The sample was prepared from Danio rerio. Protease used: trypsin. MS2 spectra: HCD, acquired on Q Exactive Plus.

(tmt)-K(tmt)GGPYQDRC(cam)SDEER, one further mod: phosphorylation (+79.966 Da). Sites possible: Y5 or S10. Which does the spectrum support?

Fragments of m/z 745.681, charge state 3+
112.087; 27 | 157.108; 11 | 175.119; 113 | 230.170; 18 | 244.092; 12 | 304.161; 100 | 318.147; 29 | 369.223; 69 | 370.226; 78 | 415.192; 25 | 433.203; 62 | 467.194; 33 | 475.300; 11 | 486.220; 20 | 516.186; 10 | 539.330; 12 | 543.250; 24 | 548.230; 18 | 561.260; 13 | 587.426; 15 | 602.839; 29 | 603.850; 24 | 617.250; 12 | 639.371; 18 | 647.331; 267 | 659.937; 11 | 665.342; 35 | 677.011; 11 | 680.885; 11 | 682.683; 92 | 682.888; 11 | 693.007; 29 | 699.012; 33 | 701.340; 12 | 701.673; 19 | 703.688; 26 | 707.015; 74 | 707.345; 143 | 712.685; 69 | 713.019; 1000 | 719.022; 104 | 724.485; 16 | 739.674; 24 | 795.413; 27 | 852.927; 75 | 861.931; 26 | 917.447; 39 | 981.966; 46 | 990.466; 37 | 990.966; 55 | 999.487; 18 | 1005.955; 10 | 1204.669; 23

S10 is the modified position, so the peptide reads (tmt)-K(tmt)GGPYQDRC(cam)S(ph)DEER. On the basis of b7++ at 602.839, b8++ at 680.885 and b7 at 1204.669, the site that fits is S10, not Y5.

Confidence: 99%
Marked peaks: 175.119 (y1), 304.161 (y2), 433.203 (y3), 548.230 (y4), 516.186 (y7++), 587.426 (b1), 1204.669 (b7), 602.839 (b7++), 680.885 (b8++), 157.108 (y1-H2O), 415.192 (y3-H2O), 617.250 (y5-H3PO4), 467.194 (y7-H3PO4++), 795.413 (b10-H3PO4++), 852.927 (b11-H3PO4++), 917.447 (b12-H3PO4++), 981.966 (b13-H3PO4++), 713.019 (prec-H3PO4+++), 739.674 (prec-H2O+++), 244.092 (internal QD), 112.087 (R-NH3 immonium), 230.170 (tag ion)